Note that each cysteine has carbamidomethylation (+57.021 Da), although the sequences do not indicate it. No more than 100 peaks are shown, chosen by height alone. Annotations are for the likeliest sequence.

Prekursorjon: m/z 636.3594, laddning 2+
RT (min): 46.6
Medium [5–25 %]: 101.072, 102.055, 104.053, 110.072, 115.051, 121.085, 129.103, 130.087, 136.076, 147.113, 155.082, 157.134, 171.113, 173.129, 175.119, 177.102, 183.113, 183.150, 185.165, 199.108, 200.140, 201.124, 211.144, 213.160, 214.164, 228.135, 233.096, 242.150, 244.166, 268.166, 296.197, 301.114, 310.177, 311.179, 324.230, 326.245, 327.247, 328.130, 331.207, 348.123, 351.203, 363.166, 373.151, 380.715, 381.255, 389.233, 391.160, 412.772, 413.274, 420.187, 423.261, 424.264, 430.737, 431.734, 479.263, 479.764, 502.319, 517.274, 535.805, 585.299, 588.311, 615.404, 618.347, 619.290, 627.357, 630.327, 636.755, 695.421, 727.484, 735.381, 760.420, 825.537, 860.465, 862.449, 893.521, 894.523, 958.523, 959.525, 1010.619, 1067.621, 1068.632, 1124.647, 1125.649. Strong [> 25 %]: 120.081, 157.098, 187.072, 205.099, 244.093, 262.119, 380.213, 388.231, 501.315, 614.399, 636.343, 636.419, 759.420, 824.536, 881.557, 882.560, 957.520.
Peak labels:
175.12 → y1
331.21 → y3
388.23 → y4
501.32 → y5
614.40 → y6
727.48 → y7
824.54 → y8
412.77 → y8++
881.56 → y9
1067.62 → y11
1124.65 → y12
205.10 → b2
262.12 → b3
391.16 → b4
373.15 → b4-H2O
177.10 → a2
363.17 → a4
627.36 → p-H2O++
115.05 → GG internal
129.10 → GV-CO internal
155.08 → GP internal
157.10 → GV internal
171.11 → IG internal
183.15 → PI-CO internal
187.07 → GE internal
211.14 → PI internal
228.14 → IGG internal
244.09 → GGE internal
268.17 → GPI internal
301.11 → GGEG internal
324.23 → PII internal
381.26 → GPII internal
102.06 → Imm-E
120.08 → Imm-F
121.09 → Imm-F 13C
389.23 → y4 13C
413.27 → y8++ 13C
502.32 → y5 13C
615.40 → y6 13C
825.54 → y8 13C
882.56 → y9 13C
1068.63 → y11 13C
1125.65 → y12 13C
First choice: FGGEGPIIIGGVR
Est. probability: 99%
Theoretical neutral mass: 1270.7034 Da
Explained intensity: 55%
Cleavages seen: 11 of 12
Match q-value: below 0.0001
Organism: Photorhabdus laumondii

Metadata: Sample source (organism): Photorhabdus laumondii. Enzyme: trypsin. Spectra were acquired on Q Exactive.